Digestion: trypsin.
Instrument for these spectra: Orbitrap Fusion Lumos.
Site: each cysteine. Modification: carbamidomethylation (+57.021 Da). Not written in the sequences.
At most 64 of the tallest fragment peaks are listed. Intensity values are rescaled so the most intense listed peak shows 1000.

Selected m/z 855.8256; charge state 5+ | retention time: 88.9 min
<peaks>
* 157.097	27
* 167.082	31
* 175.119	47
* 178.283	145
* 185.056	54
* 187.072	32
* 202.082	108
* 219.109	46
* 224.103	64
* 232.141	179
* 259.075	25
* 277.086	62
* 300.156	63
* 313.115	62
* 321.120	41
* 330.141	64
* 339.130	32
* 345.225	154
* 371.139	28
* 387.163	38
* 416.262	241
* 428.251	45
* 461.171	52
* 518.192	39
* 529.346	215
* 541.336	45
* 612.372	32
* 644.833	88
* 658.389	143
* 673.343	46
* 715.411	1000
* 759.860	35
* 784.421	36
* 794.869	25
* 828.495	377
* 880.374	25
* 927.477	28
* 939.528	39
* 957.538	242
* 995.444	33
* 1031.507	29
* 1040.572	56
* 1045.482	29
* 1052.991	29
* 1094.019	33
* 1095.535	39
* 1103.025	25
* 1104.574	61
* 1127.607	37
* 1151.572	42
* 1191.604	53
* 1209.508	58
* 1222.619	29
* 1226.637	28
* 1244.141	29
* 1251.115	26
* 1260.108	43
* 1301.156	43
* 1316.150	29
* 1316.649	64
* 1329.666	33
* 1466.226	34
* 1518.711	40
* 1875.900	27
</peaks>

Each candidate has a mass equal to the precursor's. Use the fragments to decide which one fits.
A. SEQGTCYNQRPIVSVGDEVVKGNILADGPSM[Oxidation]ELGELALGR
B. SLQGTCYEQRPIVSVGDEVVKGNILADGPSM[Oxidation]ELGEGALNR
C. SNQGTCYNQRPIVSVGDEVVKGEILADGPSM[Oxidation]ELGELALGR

Result: C, SNQGTCYNQRPIVSVGDEVVKGEILADGPSM[Oxidation]ELGELALGR. Looking at matched b and y ions, we get 14 for A, 2 for B and 21 for C.

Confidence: 0.99
Peak annotations:
m/z 175.119: y1
m/z 232.141: y2
m/z 345.225: y3
m/z 416.262: y4
m/z 529.346: y5
m/z 658.389: y6
m/z 715.411: y7
m/z 828.495: y8
m/z 957.538: y9
m/z 1104.574: y10
m/z 1191.604: y11
m/z 644.833: y12²⁺
m/z 673.343: y13²⁺
m/z 202.082: b2
m/z 330.141: b3
m/z 387.163: b4
m/z 1209.508: b10
m/z 1518.711: b13
m/z 759.860: b13²⁺
m/z 1052.991: b19²⁺
m/z 1316.150: b24²⁺
m/z 939.528: y9-H2O
m/z 1040.572: y10-CH4SO
m/z 1127.607: y11-CH4SO
m/z 185.056: b2-NH3
m/z 313.115: b3-NH3
m/z 794.869: b14-NH3²⁺
m/z 1094.019: b20-NH3²⁺
m/z 157.097: internal VG
m/z 187.072: internal GE
m/z 259.075: internal M[Oxidation]E-H2O
m/z 277.086: internal M[Oxidation]E
m/z 300.156: internal GEI
m/z 428.251: internal KGEI
m/z 461.171: internal PSM[Oxidation]E
m/z 1316.649: b24²⁺ M+1